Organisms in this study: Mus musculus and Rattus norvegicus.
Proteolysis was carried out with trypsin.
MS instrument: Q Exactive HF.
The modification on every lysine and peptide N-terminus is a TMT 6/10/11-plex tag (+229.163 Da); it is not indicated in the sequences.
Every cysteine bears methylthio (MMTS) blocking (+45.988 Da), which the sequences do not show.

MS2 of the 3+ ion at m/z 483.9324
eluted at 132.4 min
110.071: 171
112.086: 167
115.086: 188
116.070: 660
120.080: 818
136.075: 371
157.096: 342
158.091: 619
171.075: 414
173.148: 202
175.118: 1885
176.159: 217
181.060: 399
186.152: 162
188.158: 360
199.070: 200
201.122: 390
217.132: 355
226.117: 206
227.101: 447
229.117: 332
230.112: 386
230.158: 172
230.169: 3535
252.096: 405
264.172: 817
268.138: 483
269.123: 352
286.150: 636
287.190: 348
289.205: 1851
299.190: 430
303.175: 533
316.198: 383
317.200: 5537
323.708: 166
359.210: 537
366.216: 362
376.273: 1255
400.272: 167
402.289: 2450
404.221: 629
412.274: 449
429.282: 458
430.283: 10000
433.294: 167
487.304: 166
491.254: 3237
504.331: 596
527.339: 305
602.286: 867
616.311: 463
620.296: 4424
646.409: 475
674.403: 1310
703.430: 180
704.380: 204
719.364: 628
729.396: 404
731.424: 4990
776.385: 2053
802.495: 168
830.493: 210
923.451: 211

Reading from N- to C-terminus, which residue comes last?
Arginine, symbol R.

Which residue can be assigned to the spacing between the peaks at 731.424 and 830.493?
The separation is 99.069, consistent with valine (V) at residue mass 99.068.

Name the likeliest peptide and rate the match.
SLPFGVQ[Deamidated]STQR
ID confidence: near certain, 99%

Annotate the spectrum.
112.086 -> imm R-NH3, 120.080 -> imm F, 157.096 -> GV internal, 158.091 -> y1-NH3+, 175.118 -> y1+, 201.122 -> VQ[Deamidated]-CO internal, 229.117 -> VQ[Deamidated] internal, 230.112 -> TQ internal, 230.169 -> cleaved tag, 286.150 -> y2-NH3+, 289.205 -> a1+, 303.175 -> y2+, 317.200 -> b1+, 402.289 -> a2+, 404.221 -> y3+, 412.274 -> b2-H2O+, 430.283 -> b2+, 491.254 -> y4+, 527.339 -> b3+, 602.286 -> y5-H2O+, 620.296 -> y5+, 646.409 -> a4+, 674.403 -> b4+, 703.430 -> a5+, 719.364 -> y6+, 731.424 -> b5+, 776.385 -> y7+, 802.495 -> a6+, 830.493 -> b6+, 923.451 -> y8+